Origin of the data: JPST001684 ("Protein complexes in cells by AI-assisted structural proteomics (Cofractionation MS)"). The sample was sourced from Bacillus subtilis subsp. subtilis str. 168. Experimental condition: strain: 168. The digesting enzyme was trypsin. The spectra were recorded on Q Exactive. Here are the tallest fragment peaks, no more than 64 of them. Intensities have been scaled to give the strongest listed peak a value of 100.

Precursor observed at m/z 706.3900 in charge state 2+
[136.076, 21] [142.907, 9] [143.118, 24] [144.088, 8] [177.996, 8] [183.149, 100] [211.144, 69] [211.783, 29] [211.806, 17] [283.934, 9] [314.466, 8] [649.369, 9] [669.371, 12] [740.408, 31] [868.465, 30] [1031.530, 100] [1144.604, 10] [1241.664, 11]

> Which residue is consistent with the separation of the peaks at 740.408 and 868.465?
Here the gap is 128.057, a match for glutamine (Q) with its residue mass of 128.059.

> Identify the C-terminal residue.
Arginine, written R.

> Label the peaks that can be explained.
y5 669.371, y6 +A 740.408, y7 +Q 868.465, y8 +Y 1031.530, y9 +L 1144.604, y10 +P 1241.664, a2 143.118, int LP-CO 183.149, int LP 211.144, immonium Y 136.076

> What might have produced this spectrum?
GLPLYQAFLFSR (almost certain, 99%)

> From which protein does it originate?
Pyruvate dehydrogenase E1 component subunit alpha (pdhA, P21881), residues 115 to 126.